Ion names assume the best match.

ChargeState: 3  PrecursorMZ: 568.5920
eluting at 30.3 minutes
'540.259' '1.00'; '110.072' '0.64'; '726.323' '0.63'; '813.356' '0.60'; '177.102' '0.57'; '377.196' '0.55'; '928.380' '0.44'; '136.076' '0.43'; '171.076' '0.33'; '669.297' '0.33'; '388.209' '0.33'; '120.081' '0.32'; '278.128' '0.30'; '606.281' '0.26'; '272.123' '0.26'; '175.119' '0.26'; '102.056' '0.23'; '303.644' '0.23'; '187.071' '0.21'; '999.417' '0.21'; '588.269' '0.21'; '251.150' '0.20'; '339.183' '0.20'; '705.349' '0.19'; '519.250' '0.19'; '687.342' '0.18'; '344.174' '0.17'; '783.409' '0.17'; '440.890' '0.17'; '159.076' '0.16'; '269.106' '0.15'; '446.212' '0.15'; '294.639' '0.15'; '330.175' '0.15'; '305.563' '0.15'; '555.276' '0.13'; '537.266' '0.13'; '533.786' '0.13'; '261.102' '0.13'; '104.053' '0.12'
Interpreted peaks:
102.056 Imm-E
104.053 Imm-M
110.072 Imm-H
136.076 Imm-Y
159.076 internal-AD-CO
175.119 y1
187.071 internal-AD
251.150 b2
261.102 y2-NH3
269.106 internal-HM
278.128 y2
294.639 b5-H2O 2+
303.644 b5 2+
344.174 b6-H2O 2+
377.196 y3
388.209 b3
446.212 b8 2+
519.250 b4
540.259 y4
588.269 b5-H2O
606.281 b5
669.297 y5
687.342 b6-H2O
705.349 b6
726.323 y6
813.356 y7
928.380 y8
999.417 y9
Ranking:
* LHHMSVADSGEYVCR [0.99]
Theoretical neutral mass: 1702.7556 Da
Bonds covered: 13 of 14
From protein: Basement membrane-specific heparan sulfate proteoglycan core protein (Hspg2, Q05793)
Position in protein: 2008-2022
Organism: Mus musculus
Residues the ladder does not order: L1-H2

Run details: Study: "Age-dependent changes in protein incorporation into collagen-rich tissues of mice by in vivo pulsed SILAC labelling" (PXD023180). Organism(s): Mus musculus. Bone/cartilage: DTT/IAA, 4 M GuHCl, trypsin; plasma and cryomilled skin: urea/SDS extraction, methanol/chloroform precipitation, trypsin; C18 SPE. Nano-LC (50 cm EASY-Spray, 60 min gradient) on Orbitrap Fusion Lumos or Q Exactive HF. Conditions of this sample: treatment: pulsed SILAC heavy lysine diet. The protease here was trypsin. Note that fragmentation was by HCD.